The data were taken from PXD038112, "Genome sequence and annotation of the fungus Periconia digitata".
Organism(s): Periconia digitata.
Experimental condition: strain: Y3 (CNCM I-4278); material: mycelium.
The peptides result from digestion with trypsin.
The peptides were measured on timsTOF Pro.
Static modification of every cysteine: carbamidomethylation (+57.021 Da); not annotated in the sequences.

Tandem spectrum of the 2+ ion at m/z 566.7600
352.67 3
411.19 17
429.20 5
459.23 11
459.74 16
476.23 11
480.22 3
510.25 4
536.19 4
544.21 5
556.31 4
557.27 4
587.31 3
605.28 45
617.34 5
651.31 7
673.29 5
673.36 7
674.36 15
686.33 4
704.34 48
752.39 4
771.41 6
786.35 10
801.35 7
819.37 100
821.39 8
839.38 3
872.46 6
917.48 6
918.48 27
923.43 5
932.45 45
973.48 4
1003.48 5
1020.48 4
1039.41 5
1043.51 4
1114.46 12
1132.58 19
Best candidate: EALDVEEAEK
Confidence: fairly confident
Modified residues: none | Formula: C47H77N11O21 | Theoretical neutral mass: 1131.5295 Da | Explained intensity: 61% | Backbone bonds with an ion: 7 of 9 | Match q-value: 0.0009 | Protein: CENP-V/GFA domain-containing protein (PDIGIT_LOCUS5775, A0A9W4UB97) | Location: 200-209 | Precursor neutral mass: 1131.505 Da | Stretches of unproven order: A8-K10
What each peak is: 352.67 -> y6++ | 411.19 -> b4-H2O+ | 429.20 -> b4+ | 476.23 -> y4+ | 510.25 -> b5-H2O+ | 605.28 -> y5+ | 686.33 -> y6-H2O+ | 704.34 -> y6+ | 786.35 -> b7+ | 801.35 -> y7-H2O+ | 819.37 -> y7+ | 839.38 -> b8-H2O+ | 932.45 -> y8+ | 1003.48 -> y9+